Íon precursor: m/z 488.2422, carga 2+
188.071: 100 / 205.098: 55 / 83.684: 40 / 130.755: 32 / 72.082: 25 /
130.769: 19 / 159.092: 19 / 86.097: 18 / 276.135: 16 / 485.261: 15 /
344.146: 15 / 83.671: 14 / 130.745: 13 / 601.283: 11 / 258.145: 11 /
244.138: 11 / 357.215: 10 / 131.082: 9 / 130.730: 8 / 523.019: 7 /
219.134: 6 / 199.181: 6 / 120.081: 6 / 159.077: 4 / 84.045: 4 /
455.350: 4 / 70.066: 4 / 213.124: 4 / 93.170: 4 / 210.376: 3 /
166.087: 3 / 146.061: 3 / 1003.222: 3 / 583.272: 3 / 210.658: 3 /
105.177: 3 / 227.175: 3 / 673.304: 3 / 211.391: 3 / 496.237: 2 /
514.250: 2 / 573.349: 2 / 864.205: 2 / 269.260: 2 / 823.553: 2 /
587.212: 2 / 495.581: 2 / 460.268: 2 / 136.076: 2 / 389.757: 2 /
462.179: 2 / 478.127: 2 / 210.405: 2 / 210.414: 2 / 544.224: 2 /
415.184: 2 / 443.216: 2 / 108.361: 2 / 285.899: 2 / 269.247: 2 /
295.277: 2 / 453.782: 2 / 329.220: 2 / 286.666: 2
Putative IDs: {"SAVVEDVAW": "99%"}
Mods: none
Precursor error: -1.1 ppm
Share of listed intensity explained: 33%
Observed mass: 974.470 Da
Annotation: 205.098 is y1+ | 72.082 is imm. V | 159.092 is imm. W | 276.135 is y2+ | 344.146 is int. VED | 601.283 is b6+ | 258.145 is b3+ | 357.215 is b4+ | 131.082 is a2+ | 159.077 is b2+ | 84.045 is imm. E-H2O | 583.272 is b6-H2O+ | 415.184 is int. EDVA | 443.216 is int. VVED | 329.220 is a4+

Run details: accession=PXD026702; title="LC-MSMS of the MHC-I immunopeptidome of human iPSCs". Source organism: Homo sapiens. The peptides were analyzed without enzymatic digestion. Instrument for these spectra: Q Exactive HF.